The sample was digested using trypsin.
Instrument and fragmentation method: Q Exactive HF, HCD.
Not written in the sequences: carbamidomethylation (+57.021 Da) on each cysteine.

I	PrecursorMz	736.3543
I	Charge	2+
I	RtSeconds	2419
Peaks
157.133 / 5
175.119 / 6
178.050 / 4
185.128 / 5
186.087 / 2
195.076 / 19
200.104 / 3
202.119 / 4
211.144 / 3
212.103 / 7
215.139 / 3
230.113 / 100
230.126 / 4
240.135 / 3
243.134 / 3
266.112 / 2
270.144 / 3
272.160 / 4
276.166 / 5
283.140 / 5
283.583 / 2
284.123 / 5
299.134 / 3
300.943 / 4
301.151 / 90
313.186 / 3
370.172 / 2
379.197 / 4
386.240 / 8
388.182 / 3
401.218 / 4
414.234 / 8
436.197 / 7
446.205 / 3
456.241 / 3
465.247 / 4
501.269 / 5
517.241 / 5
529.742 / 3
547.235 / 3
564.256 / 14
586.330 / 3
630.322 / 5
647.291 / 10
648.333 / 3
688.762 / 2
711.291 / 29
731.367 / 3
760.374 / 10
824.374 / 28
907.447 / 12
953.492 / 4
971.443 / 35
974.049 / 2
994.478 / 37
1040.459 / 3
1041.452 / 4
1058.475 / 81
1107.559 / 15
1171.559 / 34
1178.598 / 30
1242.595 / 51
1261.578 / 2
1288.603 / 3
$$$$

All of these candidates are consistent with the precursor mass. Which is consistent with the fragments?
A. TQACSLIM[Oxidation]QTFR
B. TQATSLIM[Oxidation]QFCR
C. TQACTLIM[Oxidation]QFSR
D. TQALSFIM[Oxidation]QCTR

Answer: D (TQALSFIM[Oxidation]QCTR).

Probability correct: 99%
Fragment assignments: b2 (230.113), b3 (301.151), y8 (1058.475), y10 (1242.595), y8-CH4SO (994.478), y7 (971.443), y9 (1171.559), y10-CH4SO (1178.598), y5 (711.291), y6 (824.374), y9-CH4SO (1107.559), y4 (564.256), y7-CH4SO (907.447), y6-CH4SO (760.374), y5-CH4SO (647.291), b4 (414.234), a4 (386.240), y3 (436.197), b2-H2O (212.103), y1 (175.119), b3-H2O (283.140), b3-NH3 (284.123), b6-H2O (630.322), internal-AL-CO (157.133), b5 (501.269), y2 (276.166), internal-AL (185.128), a2 (202.119), y8-NH3 (1041.452), internal-ALS (272.160), b6 (648.333), internal-QAL (313.186), y8-H2O (1040.459), y8 2+ (529.742), internal-QA (200.104)